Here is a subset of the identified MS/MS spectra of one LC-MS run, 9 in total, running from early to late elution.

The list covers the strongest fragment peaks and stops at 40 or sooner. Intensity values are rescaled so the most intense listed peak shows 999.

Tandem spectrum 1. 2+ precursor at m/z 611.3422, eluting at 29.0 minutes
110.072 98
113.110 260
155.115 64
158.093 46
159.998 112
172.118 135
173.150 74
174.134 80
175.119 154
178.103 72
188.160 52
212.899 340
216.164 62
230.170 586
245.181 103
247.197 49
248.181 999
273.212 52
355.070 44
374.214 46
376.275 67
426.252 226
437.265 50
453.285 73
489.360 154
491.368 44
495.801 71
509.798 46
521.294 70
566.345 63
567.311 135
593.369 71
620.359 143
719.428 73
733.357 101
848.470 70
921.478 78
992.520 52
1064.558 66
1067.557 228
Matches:
- [+229.1629]-AGYVVEQAR, very likely
Modified residues: a TMT 6/10/11-plex tag on the N-terminus
Annotation:
y1 175.119
y3 374.214
y8 921.478
b3 521.294
b4 620.359
b5 719.428
b6 848.470
y1-NH3 158.093
a1 273.212
tag ion 230.170

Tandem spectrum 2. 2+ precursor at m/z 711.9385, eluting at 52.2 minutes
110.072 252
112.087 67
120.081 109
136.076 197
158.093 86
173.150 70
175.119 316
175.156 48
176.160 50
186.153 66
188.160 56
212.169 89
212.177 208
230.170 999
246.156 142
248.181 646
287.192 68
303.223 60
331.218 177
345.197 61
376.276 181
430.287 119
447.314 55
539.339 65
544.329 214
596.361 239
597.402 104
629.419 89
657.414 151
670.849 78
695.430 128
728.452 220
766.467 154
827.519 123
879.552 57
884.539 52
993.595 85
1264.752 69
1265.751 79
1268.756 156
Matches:
- [+229.1629]-TVNLAVGYK[+229.1629], near certain
Modified residues: a TMT 6/10/11-plex tag on the N-terminus and a TMT 6/10/11-plex tag on K9
Annotation:
y1 376.276
y2 539.339
y3 596.361
y4 695.430
y5 766.467
y6 879.552
y7 993.595
b1 331.218
b2 430.287
b3 544.329
b4 657.414
b5 728.452
b6 827.519
b7 884.539
a1 303.223
a4 629.419
Imm-Y 136.076
tag ion 230.170

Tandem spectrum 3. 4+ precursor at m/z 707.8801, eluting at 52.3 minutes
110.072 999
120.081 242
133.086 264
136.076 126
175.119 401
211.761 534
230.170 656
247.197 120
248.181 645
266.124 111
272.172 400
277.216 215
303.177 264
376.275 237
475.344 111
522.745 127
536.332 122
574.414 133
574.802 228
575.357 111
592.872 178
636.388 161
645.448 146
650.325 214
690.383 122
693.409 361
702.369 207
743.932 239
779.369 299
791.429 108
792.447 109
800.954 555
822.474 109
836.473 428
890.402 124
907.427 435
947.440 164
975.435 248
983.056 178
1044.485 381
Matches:
- [+229.1629]-SQRPIFLLSNTNAIHQEAFEQR, near certain
Modified residues: a TMT 6/10/11-plex tag on the N-terminus
Source protein: HAD-superfamily hydrolase subfamily IA, variant 3 (Synpcc7942_1005, Q31PI4)
Annotation:
y1 175.119
y2 303.177
y5 650.325
y6 779.369
y7 907.427
y8 1044.485
y8²⁺ 522.745
b7²⁺ 536.332
b8²⁺ 592.872
b9²⁺ 636.388
b10²⁺ 693.409
b11²⁺ 743.932
b12²⁺ 800.954
b13²⁺ 836.473
y7-NH3 890.402
b12-NH3²⁺ 792.447
int(HQ) 266.124
Imm-H 110.072
Imm-F 120.081
tag ion 230.170

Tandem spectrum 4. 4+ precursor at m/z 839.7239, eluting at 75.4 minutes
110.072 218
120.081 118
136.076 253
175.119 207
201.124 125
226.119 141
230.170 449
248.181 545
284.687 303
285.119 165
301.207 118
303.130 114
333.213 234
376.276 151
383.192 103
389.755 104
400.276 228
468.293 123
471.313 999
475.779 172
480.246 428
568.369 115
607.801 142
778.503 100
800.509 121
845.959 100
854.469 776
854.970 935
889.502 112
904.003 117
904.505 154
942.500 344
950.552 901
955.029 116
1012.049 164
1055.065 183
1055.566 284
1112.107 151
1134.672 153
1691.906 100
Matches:
- [+229.1629]-AVAPPLGDIAISNTVPQGTAVTFPNARPVPR, very likely
Modified residues: a TMT 6/10/11-plex tag on the N-terminus
Annotation:
y1 175.119
y4 468.293
y16²⁺ 854.469
y17²⁺ 904.003
y20²⁺ 1055.065
b1 301.207
b2 400.276
b3 471.313
b4 568.369
b6 778.503
b8 950.552
b10 1134.672
y8-NH3 889.502
y16-NH3²⁺ 845.959
int(IS) 201.124
int(PQ) 226.119
int(SNT-H2O) 285.119
int(SNT) 303.130
int(PLGD) 383.192
int(PPLGD) 480.246
Imm-F 120.081
tag ion 230.170
y16²⁺ isotope 854.970
y17²⁺ isotope 904.505
y20²⁺ isotope 1055.566

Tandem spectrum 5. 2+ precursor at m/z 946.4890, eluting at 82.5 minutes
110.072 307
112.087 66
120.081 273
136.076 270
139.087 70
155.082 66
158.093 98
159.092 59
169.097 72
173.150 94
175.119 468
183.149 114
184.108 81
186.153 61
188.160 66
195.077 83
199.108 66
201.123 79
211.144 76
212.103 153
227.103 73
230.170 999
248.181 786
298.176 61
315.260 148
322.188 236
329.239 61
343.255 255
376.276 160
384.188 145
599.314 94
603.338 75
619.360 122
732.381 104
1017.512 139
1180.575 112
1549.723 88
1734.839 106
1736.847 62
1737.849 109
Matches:
- [+229.1629]-LMEEVDAYIPTPER, near certain
Modified residues: a TMT 6/10/11-plex tag on the N-terminus
Source protein: Elongation factor Tu (tuf, P33171)
Annotation:
y1 175.119
y5 599.314
y13 1549.723
b1 343.255
b3 603.338
b4 732.381
b7 1017.512
b8 1180.575
y1-NH3 158.093
y3-NH3 384.188
a1 315.260
Imm-R-NH3 112.087
Imm-Y 136.076
tag ion 230.170

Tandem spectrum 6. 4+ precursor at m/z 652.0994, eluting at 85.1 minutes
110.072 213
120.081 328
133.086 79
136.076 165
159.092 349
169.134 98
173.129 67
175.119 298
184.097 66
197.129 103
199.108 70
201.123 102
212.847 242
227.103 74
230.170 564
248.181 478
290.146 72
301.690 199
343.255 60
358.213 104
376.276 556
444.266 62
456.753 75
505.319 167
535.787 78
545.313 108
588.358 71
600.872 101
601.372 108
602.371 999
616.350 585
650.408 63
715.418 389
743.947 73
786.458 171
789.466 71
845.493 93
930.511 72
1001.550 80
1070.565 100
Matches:
- [+229.1629]-VDTAVASGASLEEAWSSIPEK[+229.1629], near certain
Modified residues: a TMT 6/10/11-plex tag on the N-terminus and a TMT 6/10/11-plex tag on K21
Source protein: Photosystem II CP47 reaction center protein (psbB, P31094)
Annotation:
y1 376.276
y2 505.319
y3 602.371
y3²⁺ 301.690
b2 444.266
b3 545.313
b4 616.350
b5 715.418
b6 786.458
b8 930.511
b9 1001.550
b10-H2O 1070.565
a4 588.358
int(SL-CO) 173.129
int(PE-CO) 199.108
int(SL) 201.123
int(PE) 227.103
Imm-W 159.092
tag ion 230.170

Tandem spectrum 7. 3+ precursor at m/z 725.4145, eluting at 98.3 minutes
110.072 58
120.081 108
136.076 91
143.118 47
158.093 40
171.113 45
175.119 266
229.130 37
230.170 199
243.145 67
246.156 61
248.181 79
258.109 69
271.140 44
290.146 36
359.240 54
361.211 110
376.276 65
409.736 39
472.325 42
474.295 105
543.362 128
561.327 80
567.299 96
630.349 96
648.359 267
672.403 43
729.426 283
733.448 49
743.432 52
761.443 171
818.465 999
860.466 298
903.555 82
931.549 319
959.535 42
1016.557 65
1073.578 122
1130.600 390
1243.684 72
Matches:
- [+229.1629]-MISSLGIIGGGVMGEALLAR, near certain
Modified residues: a TMT 6/10/11-plex tag on the N-terminus
Annotation:
y1 175.119
y2 246.156
y3 359.240
y4 472.325
y5 543.362
y6 672.403
y7 729.426
y8 860.466
y9 959.535
y10 1016.557
y11 1073.578
y12 1130.600
y13 1243.684
b1 361.211
b2 474.295
b3 561.327
b4 648.359
b5 761.443
b6 818.465
b7 931.549
y1-NH3 158.093
y2-NH3 229.130
b4-H2O 630.349
b5-H2O 743.432
a5 733.448
a7 903.555
int(LG-CO) 143.118
int(LG) 171.113
int(GEA) 258.109
int(GGGV) 271.140
tag ion 230.170

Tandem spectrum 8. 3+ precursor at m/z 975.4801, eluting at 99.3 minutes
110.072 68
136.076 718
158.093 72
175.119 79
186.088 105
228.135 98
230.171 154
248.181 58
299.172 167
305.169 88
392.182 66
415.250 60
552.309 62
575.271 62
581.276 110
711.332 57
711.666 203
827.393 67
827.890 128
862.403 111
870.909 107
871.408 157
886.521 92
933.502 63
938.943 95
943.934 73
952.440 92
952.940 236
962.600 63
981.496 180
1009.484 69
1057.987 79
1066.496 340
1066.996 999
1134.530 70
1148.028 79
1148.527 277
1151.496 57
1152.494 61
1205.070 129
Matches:
- [+229.1629]-ANHGLSGDSRDEANSYIDYLINALS, very likely
Modified residues: a TMT 6/10/11-plex tag on the N-terminus
Annotation:
b2 415.250
b3 552.309
b4²⁺ 305.169
b8 981.496
b14²⁺ 827.393
b15²⁺ 870.909
b16²⁺ 952.440
b18²⁺ 1066.496
b19²⁺ 1148.028
b15-NH3²⁺ 862.403
b16-NH3²⁺ 943.934
b18-NH3²⁺ 1057.987
int(INA) 299.172
int(YID) 392.182
Imm-H 110.072
Imm-Y 136.076
tag ion 230.171
b14²⁺ isotope 827.890
b15²⁺ isotope 871.408

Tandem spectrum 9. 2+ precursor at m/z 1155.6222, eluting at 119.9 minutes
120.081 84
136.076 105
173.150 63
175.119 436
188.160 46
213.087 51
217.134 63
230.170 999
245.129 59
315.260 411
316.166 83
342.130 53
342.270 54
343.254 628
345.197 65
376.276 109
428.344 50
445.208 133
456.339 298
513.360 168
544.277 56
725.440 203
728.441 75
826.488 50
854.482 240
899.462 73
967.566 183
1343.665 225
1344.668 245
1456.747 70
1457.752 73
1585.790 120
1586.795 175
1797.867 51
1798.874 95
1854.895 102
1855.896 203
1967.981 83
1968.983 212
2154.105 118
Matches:
- [+229.1629]-ILGPDEIPFAEVFSYLDR, very likely
Modified residues: a TMT 6/10/11-plex tag on the N-terminus
Annotation:
y1 175.119
y7 899.462
y11 1343.665
y12 1456.747
y13 1585.790
y15 1797.867
y16 1854.895
y17 1967.981
b1 343.254
b2 456.339
b3 513.360
b5 725.440
b6 854.482
b7 967.566
a1 315.260
a2 428.344
a6 826.488
int(PD) 213.087
int(PF-CO) 217.134
int(PF) 245.129
int(PFA) 316.166
int(PDE) 342.130
int(PFAE) 445.208
int(PFAEV) 544.277
Imm-F 120.081
Imm-Y 136.076
tag ion 230.170
y11 isotope 1344.668
y12 isotope 1457.752
y13 isotope 1586.795
y15 isotope 1798.874
y16 isotope 1855.896

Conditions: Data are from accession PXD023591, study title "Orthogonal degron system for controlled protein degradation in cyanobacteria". Organism: Synechococcus elongatus PCC 7942 = FACHB-805. The study installs and optimizes an orthogonal degron system for inducible, controlled protein degradation in the cyanobacterium Synechococcus elongatus PCC 7942. Proteome-wide effects were assessed by TMT-labelled quantitative proteomics comparing uninduced cultures with cultures induced for 2 h and 4 h, three replicates each, all multiplexed in one run. Experimental condition: strain: PCC 7942; method: TMT labelling, nanoLC-MS/MS Q Exactive HF-X, HCD DDA; mixed conditions: uninduced, 2 h induced, 4 h induced degron system (3 replicates each). The enzyme used for digestion was trypsin.